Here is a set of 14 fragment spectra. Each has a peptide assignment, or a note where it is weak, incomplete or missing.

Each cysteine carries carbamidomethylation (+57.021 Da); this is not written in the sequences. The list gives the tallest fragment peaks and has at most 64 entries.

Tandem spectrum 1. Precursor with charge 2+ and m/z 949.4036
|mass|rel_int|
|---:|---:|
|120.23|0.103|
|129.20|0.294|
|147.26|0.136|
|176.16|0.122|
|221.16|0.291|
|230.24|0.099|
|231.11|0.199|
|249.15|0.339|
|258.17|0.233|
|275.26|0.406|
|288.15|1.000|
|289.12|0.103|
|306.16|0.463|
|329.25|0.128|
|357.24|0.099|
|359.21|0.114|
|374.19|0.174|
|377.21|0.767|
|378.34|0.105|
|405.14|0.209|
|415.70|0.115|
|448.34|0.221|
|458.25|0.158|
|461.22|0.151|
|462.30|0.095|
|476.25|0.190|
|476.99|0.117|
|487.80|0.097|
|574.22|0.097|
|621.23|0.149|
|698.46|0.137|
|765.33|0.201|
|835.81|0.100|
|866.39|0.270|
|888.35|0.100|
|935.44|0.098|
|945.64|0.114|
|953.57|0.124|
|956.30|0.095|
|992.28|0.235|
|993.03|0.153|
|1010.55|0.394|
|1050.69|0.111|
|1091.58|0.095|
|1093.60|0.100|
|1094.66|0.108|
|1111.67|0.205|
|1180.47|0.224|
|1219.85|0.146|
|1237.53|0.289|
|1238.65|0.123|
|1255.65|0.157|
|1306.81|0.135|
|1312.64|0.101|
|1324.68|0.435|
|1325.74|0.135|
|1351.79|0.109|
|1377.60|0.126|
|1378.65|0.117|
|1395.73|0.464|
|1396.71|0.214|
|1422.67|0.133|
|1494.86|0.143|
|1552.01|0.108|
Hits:
1. FTGVAS[+79.9663]GSTGSTGSCSVGAK (0.65)
2. FTGVASGS[+79.9663]TGSTGSCSVGAK (0.30)
Ions assigned (top candidate):
b3-H2O: 288.15
a4: 377.21
y16-H3PO4: 1395.73
b3: 306.16
y15-H3PO4: 1324.68
y3: 275.26
y11: 1010.55
b2: 249.15
y1-H2O: 129.20
a2: 221.16
y14-H2O: 1237.53
y9: 866.39
y3-NH3: 258.17
y13-H2O: 1180.47
a5: 448.34
y16-H3PO4 M+1: 1396.71
b4: 405.14
y12: 1111.67
y8: 765.33
b2-H2O: 231.11
b5: 476.25
y4: 374.19
b5-H2O: 458.25
y14: 1255.65
y5: 461.22
y6: 621.23
y17-H3PO4: 1494.86
y16-H3PO4 2+: 698.46
y1: 147.26
y15-H3PO4 M+1: 1325.74
y15: 1422.67
y10: 953.57
y14-H2O M+1: 1238.65
y12-H2O: 1093.60
b9: 888.35
y4-NH3: 357.24
y10-H2O: 935.44

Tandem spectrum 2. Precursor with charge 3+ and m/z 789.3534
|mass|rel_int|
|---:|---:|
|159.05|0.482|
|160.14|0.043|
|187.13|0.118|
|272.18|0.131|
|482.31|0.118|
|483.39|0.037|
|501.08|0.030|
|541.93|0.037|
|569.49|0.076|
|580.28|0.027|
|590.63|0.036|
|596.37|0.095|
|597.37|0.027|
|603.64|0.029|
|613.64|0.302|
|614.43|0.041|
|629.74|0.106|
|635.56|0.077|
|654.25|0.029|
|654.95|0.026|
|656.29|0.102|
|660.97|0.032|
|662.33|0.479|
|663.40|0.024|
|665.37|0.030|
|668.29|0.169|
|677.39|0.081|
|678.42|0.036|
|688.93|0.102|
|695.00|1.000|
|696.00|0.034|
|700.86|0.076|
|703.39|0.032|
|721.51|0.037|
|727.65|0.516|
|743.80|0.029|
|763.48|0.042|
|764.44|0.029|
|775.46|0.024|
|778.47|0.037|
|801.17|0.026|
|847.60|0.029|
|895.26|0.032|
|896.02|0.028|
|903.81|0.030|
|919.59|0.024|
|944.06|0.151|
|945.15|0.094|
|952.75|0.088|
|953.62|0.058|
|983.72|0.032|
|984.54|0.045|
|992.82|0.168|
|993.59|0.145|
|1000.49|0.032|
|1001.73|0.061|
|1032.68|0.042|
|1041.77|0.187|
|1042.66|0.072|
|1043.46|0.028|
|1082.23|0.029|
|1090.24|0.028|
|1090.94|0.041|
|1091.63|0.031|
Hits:
1. SVPPVARSS[+79.9663]PQHS[+79.9663]LS[+79.9663]NPLPR (0.80)
2. SVPPVARS[+79.9663]SPQHS[+79.9663]LS[+79.9663]NPLPR (0.20)
Ions assigned (top candidate):
y18 3+: 727.65
a2: 159.05
b12 2+: 662.33
b12-H3PO4 2+: 613.64
y18-H3PO4 2+ or y17 2+: 1041.77
y15 2+: 944.06
y2: 272.18
y4: 482.31
b2: 187.13
y15 3+: 629.74
y5: 596.37
y6: 763.48
y9-H3PO4 2+: 541.93
y7-H3PO4: 778.47
y4 M+1: 483.39
y11 2+: 703.39
y6-H3PO4: 665.37
y5 M+1: 597.37

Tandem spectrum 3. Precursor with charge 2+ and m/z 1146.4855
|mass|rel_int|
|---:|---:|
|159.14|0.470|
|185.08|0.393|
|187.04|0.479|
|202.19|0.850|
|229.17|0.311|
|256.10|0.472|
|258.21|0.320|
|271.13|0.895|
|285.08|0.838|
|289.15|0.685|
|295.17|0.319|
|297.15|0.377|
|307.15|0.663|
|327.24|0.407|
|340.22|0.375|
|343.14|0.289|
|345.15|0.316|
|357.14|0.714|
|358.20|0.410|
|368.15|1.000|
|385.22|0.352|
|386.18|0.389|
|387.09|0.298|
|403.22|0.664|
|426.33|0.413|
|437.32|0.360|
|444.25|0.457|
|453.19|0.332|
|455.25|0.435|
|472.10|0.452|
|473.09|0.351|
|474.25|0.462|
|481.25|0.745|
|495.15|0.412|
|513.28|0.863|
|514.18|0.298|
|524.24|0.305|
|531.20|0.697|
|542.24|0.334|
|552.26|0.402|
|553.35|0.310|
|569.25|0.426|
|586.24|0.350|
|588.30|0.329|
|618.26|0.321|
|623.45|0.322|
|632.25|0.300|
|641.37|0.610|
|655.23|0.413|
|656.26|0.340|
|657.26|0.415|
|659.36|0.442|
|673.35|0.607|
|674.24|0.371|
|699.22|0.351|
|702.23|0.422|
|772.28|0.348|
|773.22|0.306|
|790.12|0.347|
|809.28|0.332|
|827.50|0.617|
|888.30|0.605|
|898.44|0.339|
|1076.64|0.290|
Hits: no peptide assigned

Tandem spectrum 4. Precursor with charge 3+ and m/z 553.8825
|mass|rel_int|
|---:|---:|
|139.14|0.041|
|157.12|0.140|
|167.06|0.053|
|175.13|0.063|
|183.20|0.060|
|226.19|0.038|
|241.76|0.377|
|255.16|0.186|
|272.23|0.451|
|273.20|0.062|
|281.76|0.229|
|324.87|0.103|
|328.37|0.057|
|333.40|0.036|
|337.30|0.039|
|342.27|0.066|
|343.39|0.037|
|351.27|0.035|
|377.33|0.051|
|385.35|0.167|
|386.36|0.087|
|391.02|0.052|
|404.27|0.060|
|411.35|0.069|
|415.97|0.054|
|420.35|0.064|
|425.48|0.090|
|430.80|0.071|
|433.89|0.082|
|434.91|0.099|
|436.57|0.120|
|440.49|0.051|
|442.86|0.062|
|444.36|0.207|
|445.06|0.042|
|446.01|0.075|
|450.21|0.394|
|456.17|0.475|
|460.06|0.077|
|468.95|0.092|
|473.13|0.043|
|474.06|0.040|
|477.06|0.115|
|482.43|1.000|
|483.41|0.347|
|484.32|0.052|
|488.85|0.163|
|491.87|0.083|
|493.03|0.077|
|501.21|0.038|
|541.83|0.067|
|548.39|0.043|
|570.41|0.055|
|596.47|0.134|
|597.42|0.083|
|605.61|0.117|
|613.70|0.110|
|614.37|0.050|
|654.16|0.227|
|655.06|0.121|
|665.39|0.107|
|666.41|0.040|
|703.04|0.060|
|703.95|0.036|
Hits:
1. SS[+79.9663]PQHS[+79.9663]LS[+79.9663]NPLPR (0.75)
2. S[+79.9663]SPQHS[+79.9663]LS[+79.9663]NPLPR (0.20)
Ions assigned (top candidate):
y4: 482.43
y2: 272.23
y4 2+: 241.76
y4 M+1: 483.41
b2: 255.16
y3: 385.35
b2-H3PO4: 157.12
y5: 596.47
y9-H3PO4 2+: 541.83
y1: 175.13
y6-H3PO4 2+: 333.40

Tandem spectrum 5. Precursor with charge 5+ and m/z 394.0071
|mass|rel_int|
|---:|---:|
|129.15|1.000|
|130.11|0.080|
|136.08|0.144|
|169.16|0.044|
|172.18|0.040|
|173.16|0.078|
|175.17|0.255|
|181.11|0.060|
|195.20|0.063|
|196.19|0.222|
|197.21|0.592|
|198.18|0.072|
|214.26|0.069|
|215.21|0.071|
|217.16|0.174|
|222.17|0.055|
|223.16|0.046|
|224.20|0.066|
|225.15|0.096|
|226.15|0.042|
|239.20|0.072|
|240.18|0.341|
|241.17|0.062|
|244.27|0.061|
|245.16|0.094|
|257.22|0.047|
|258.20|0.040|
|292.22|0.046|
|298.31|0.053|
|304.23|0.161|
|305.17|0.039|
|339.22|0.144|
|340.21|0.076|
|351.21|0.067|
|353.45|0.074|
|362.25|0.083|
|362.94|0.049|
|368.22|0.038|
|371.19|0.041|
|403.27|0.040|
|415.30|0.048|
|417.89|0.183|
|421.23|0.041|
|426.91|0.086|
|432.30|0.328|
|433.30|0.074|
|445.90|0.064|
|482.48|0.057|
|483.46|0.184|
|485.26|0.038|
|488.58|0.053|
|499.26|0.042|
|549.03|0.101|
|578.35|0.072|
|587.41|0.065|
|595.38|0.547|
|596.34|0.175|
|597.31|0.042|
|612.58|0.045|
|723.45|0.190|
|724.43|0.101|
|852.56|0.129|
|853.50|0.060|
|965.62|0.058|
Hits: no reliable match

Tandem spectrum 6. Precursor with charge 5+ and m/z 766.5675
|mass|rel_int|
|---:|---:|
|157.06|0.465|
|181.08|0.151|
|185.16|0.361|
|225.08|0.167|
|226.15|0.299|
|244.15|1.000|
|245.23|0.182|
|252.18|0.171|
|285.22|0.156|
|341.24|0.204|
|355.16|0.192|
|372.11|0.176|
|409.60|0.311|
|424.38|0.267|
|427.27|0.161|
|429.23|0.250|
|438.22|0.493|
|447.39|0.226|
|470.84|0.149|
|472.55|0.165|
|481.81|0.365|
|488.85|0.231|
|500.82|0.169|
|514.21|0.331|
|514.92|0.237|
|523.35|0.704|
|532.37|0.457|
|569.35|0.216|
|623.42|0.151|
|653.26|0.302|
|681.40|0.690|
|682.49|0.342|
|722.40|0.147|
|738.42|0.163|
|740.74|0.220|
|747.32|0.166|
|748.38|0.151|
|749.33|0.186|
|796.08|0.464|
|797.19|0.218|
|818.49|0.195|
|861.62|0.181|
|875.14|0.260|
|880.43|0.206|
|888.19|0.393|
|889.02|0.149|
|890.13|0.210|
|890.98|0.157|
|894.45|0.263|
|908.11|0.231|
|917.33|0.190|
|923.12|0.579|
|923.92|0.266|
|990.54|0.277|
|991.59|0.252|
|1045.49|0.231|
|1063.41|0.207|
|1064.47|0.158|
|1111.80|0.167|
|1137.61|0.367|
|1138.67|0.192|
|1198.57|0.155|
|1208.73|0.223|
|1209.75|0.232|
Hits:
1. SPQNSHSHSTPSSSVRPNS[+79.9663]PSPTALAFGDHPIVQPK (0.50)
2. SPQNSHSHSTPSS[+79.9663]SVRPNSPSPTALAFGDHPIVQPK (0.15)
3. SPQNSHSHSTPSSS[+79.9663]VRPNSPSPTALAFGDHPIVQPK (0.10)
4. SPQNSHSHSTPS[+79.9663]SSVRPNSPSPTALAFGDHPIVQPK (0.10)
Ions assigned (top candidate):
y2: 244.15
y6: 681.40
y26 3+: 923.12
b8 2+: 438.22
a2: 157.06
y15 2+: 796.08
b10 2+: 532.37
y17 2+: 888.19
y10: 1137.61
b9 2+: 481.81
b2: 185.16
y6 M+1: 682.49
b5: 514.21
y2-H2O: 226.15
y9: 990.54
b10-H2O: 1045.49
y11: 1208.73
y10 2+: 569.35
b10: 1063.41
y6 2+: 341.24
y7: 818.49
y10 M+1: 1138.67
y3-NH3: 355.16
y24 3+: 861.62
y3: 372.11
b4: 427.27
b10 M+1: 1064.47
a3: 285.22

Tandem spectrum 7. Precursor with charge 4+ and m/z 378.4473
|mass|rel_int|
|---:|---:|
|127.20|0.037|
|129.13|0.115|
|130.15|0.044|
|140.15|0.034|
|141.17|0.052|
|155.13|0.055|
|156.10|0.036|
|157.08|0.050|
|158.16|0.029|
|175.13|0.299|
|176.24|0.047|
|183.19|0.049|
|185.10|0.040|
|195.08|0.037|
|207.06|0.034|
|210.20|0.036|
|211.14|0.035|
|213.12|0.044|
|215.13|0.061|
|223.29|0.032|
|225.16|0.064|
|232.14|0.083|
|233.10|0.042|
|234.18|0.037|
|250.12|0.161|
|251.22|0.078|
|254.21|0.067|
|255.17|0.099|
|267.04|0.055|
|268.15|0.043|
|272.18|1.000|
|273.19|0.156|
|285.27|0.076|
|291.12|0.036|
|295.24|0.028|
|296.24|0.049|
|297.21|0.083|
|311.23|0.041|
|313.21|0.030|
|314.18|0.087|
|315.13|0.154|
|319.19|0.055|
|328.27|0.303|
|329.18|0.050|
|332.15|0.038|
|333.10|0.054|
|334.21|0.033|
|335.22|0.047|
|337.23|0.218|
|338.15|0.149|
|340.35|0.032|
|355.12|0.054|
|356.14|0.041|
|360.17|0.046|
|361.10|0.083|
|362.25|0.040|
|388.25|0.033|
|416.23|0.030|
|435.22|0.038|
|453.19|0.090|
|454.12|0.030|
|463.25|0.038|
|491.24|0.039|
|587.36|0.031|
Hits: not identified

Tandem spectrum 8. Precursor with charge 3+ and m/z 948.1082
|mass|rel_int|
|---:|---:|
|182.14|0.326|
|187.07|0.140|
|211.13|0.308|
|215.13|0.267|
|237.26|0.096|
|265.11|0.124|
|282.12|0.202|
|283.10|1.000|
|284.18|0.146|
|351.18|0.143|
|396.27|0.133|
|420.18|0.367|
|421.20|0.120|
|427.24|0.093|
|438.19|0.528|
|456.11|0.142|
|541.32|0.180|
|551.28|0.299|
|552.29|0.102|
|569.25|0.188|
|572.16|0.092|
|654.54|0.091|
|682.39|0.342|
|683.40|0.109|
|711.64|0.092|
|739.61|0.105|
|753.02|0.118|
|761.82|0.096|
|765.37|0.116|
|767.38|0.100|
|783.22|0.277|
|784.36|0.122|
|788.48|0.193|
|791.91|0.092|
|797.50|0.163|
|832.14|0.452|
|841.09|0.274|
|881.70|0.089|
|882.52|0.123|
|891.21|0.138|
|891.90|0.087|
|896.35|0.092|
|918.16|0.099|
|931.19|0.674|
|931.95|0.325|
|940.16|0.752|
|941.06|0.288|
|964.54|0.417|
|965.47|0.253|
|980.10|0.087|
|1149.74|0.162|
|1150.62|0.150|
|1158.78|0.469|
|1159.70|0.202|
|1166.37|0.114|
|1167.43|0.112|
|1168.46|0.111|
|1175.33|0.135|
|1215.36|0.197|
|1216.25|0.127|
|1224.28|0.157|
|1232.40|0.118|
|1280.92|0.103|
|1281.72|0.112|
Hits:
1. RS[+79.9663]NSSGNLHM[+15.9949]AGLTASPTPPSSSIITY (0.35)
2. RSNS[+79.9663]SGNLHM[+15.9949]AGLTASPTPPSSSIITY (0.30)
3. RSNSS[+79.9663]GNLHM[+15.9949]AGLTASPTPPSSSIITY (0.30)
Ions assigned (top candidate):
y2: 283.10
b18 2+: 940.16
b18-H2O 2+: 931.19
b3: 438.19
b23-H2O 2+: 1158.78
b16-H2O 2+ or y17 2+: 832.14
y9: 964.54
b3-H2O: 420.18
y1: 182.14
b7: 783.22
b16 2+: 841.09
y9 M+1: 965.47
b15-H2O 2+: 788.48
b15 2+: 797.50
b24 2+: 1224.28
b18-H3PO4 2+: 891.21
b24-H3PO4 2+: 1175.33
y3: 396.27
y2-H2O: 265.11
b7 M+1: 784.36
b14-H2O 2+: 753.02
b7-H2O: 765.37
y6: 683.40
b25 2+: 1280.92
b14 2+: 761.82
b4-H3PO4: 427.24
b8: 896.35
b16-H3PO4 2+: 791.91

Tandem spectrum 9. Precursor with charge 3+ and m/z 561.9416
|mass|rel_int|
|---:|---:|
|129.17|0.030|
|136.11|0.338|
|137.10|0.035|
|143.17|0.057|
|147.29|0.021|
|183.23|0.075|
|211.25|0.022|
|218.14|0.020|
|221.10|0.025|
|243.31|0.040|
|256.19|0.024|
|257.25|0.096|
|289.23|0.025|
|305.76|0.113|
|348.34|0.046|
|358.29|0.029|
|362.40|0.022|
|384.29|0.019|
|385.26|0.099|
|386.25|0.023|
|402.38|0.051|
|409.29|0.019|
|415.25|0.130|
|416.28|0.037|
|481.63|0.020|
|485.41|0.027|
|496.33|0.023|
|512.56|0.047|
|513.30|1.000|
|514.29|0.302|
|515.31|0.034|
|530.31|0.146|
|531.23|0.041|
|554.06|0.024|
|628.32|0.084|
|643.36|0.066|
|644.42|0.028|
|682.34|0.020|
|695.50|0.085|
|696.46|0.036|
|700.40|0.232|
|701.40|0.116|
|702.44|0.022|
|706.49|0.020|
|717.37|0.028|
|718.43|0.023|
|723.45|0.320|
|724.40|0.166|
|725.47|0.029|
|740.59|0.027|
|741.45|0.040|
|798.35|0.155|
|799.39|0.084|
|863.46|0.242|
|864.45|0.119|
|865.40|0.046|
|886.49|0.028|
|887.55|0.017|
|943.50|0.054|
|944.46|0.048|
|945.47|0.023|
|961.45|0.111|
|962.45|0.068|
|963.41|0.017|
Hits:
1. RVEQPLYGLDGS[+79.9663]AAK (0.98)
Calculated mass: 1682.8029 Da
Ions assigned:
b4 or y5: 513.30
Y immonium: 136.11
b6: 723.45
y9-H3PO4: 863.46
y8-H3PO4: 700.40
b6 M+1: 724.40
y8: 798.35
y6-H3PO4: 530.31
y5-H3PO4: 415.25
y9-H3PO4 M+1: 864.45
y8-H3PO4 M+1: 701.40
b5 2+: 305.76
y9: 961.45
b3: 385.26
b4 2+ or y5 2+: 257.25
a6: 695.50
y6: 628.32
y8 M+1: 799.39
y9 M+1: 962.45
y7-H3PO4: 643.36
b8: 943.50
y6-H3PO4 M+1: 531.23
y7: 741.45
y5-H3PO4 M+1: 416.28
y4-H3PO4: 358.29
b7: 886.49
y7-H3PO4 M+1: 644.42
y3: 289.23
b2: 256.19
b3 M+1: 386.25
y1: 147.29
y2: 218.14
b7 M+1: 887.55

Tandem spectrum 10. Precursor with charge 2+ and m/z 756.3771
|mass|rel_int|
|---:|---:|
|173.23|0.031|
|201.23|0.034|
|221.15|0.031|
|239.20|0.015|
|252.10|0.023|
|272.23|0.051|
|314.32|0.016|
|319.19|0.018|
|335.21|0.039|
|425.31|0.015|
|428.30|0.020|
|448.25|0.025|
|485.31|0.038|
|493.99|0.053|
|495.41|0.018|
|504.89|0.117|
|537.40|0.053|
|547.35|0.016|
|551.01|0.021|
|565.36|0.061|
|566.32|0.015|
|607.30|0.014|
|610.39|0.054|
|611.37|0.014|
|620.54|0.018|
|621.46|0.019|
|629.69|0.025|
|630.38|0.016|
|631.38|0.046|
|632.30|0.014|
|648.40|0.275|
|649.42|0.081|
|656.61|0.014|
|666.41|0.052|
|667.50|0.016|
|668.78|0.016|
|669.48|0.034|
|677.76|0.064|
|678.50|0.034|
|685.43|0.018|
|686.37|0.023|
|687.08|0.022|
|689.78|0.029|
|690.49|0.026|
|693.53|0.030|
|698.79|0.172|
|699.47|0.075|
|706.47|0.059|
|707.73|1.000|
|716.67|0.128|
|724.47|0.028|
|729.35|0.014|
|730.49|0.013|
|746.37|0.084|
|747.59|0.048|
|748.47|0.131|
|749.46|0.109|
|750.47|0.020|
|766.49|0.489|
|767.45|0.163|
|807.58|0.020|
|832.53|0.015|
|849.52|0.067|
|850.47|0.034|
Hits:
1. SLLNHT[+79.9663]PPSGRPR (0.98)
Calculated mass: 1510.7406 Da
Ions assigned:
p-H3PO4 2+: 707.73
y7: 766.49
b6-H3PO4: 648.40
y7 M+1: 767.45
y7-H2O: 748.47
b6: 746.37
b6-H3PO4 M+1: 649.42
y8-H3PO4: 849.52
b5: 565.36
a5: 537.40
y2: 272.23
y6 2+: 335.21
y4: 485.31
b2: 201.23
y8-H3PO4 M+1: 850.47
a2: 173.23
b5 M+1: 566.32

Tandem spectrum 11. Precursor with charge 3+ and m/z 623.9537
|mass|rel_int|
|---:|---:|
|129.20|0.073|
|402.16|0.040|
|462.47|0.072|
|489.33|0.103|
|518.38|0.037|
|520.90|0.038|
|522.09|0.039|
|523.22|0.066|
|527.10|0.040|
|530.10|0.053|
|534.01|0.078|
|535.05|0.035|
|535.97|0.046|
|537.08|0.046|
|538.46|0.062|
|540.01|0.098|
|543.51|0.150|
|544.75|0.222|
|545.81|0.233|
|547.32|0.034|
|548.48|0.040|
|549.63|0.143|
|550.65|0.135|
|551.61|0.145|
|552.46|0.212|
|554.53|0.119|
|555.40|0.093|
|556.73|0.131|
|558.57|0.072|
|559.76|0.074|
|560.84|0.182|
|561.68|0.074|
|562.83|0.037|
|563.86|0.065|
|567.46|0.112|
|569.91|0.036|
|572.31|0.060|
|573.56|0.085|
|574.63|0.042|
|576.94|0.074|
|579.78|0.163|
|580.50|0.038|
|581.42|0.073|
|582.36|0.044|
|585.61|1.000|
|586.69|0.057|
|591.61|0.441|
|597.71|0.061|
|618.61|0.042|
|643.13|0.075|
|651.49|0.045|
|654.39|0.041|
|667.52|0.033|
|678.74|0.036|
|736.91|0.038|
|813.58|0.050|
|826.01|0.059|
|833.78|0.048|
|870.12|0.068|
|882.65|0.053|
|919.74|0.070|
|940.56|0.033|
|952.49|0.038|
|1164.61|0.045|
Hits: no reliable match

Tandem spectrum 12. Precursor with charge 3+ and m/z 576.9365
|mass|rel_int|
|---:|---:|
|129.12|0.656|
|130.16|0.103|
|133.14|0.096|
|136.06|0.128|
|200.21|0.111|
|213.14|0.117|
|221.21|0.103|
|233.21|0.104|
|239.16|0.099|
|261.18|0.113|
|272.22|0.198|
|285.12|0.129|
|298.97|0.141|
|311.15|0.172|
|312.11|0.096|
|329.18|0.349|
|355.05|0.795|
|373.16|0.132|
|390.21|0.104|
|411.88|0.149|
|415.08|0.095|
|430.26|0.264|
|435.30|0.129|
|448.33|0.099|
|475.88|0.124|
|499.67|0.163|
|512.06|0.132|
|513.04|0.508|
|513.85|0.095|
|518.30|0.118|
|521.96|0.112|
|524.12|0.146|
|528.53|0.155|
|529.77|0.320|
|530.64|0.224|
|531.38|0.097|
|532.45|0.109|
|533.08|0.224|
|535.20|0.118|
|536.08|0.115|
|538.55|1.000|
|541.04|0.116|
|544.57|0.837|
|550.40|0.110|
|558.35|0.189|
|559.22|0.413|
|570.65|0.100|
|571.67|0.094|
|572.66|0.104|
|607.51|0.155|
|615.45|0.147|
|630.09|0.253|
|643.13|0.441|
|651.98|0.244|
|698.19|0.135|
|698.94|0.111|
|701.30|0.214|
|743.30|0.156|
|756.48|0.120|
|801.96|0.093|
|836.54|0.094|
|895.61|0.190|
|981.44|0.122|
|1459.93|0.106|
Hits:
1. KAEPYETS[+79.9663]QGKGTPR (0.55)
2. KAEPYET[+79.9663]SQGKGTPR (0.40)
Ions assigned (top candidate):
p-H3PO4 3+: 544.57
b3: 329.18
y4: 430.26
b12-H3PO4 2+: 630.09
y12-H3PO4 2+: 651.98
b6-NH3 or y12 2+: 701.30
y2: 272.22
y5: 558.35
b3-H2O: 311.15
y7: 743.30
y6: 615.45
y3: 373.16
Y immonium: 136.06
y13-H2O 2+: 756.48
y10-H3PO4 2+: 521.96
b2: 200.21

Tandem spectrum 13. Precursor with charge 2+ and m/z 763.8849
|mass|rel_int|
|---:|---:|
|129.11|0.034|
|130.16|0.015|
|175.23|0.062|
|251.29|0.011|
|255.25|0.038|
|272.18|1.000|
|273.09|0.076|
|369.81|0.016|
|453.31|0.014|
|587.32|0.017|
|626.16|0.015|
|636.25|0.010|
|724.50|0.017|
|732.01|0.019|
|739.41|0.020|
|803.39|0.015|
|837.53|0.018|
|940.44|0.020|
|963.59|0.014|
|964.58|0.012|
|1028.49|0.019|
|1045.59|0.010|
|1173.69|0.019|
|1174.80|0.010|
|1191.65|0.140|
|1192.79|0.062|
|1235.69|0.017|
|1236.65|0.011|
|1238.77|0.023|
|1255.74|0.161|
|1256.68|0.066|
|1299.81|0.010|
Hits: no peptide assigned

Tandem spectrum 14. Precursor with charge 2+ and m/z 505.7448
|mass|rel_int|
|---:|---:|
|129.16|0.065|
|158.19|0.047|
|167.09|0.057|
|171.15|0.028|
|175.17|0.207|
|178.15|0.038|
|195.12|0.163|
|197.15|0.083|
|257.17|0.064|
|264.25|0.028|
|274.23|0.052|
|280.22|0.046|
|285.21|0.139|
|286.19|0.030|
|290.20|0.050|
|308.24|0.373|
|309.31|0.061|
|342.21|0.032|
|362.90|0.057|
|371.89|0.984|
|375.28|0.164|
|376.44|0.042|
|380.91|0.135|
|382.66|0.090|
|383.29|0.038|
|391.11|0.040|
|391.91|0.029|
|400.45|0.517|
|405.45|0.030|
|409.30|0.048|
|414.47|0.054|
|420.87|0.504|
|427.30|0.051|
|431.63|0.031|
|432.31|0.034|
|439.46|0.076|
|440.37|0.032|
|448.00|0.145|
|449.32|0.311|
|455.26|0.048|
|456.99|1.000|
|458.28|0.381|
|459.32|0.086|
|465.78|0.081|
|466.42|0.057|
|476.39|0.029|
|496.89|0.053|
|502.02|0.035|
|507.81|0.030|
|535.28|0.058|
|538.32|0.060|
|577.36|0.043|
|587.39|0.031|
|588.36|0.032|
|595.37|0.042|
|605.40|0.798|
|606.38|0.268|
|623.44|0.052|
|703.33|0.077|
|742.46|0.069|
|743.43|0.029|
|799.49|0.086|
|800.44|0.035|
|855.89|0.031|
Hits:
1. LGHFT[+79.9663]TVR (0.98)
Calculated mass: 1009.4746 Da
Ions assigned:
p-H3PO4 2+: 456.99
y6-H3PO4 2+: 371.89
y5-H3PO4: 605.40
y7-H3PO4 2+: 400.45
y6 2+: 420.87
y4-H3PO4: 458.28
b3: 308.24
y7 2+: 449.32
y5-H3PO4 M+1: 606.38
y1: 175.17
y3: 375.28
y4-H3PO4 M+1: 459.32
y7-H3PO4: 799.49
y5: 703.33
y6-H3PO4: 742.46
y2-NH3: 257.17
y2: 274.23
b3-H2O: 290.20
b4: 455.26
y1-NH3: 158.19
a3: 280.22
y3 M+1: 376.44
y7-H3PO4 M+1: 800.44
y6-H3PO4 M+1: 743.43
b2: 171.15

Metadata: Taxonomy: Homo sapiens. The study asks how Tousled-like kinases TLK1 and TLK2 are recruited to damaged chromatin. This dataset holds tandem affinity purification mass spectrometry of tagged wild-type TLK1 and TLK2 expressed in HEK293T cells to identify their interaction partners. SFB-tagged bait transfected into HEK293T; streptavidin then S-protein tandem affinity purification; short in-gel trypsin digestion; C18 nanoLC (Xselect CSH, 100 min) on Orbitrap Fusion, top-10 DDA with HCD, ion-trap MS2. The mass spectrometer used for acquisition was Orbitrap Fusion. Fragment m/z values are accurate only to about 0.5.